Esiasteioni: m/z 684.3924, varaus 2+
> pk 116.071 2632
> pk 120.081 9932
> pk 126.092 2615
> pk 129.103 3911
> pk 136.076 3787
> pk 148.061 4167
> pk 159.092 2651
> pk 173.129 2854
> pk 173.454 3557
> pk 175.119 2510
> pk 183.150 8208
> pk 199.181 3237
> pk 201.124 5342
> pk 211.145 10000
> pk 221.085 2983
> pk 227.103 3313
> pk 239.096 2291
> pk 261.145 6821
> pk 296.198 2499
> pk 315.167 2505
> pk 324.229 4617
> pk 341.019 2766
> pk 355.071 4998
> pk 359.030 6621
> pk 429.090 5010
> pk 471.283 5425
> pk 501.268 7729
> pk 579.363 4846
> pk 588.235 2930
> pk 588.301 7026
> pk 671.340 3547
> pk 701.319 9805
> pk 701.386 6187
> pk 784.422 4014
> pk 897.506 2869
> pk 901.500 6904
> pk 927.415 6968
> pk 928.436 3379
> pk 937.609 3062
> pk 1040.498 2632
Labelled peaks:
148.061	y1 +E
261.145	y2 +L
471.283	y4 +PL
201.124	b2 +IS
315.167	b3 +N
671.340	b6 +IQD
784.422	b7 +I
897.506	b8 +L
173.129	a2
324.229	ILP internal
Call: ISNIQDILPLLE (almost certain, 99%)
Elemental formula: C62H106N14O20 | Theoretical neutral mass: 1366.7708 Da | Error: -0.4 ppm | Share of listed intensity explained: 23% | Observed mass: 1366.770 Da | Order taken from the database: I1-S2, I4-D6, P9-L10

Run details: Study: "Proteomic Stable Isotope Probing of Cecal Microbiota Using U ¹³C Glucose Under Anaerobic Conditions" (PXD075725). Sample conditions: organism: mouse cecal microbiota; treatment: 100% U-13C glucose labelling; medium: deoxygenated M9 medium with 0.3 g/L sodium thioglycolate; setting: anaerobic incubation. Proteins were subjected to digestion with trypsin. Measured on Orbitrap Fusion Lumos (HCD).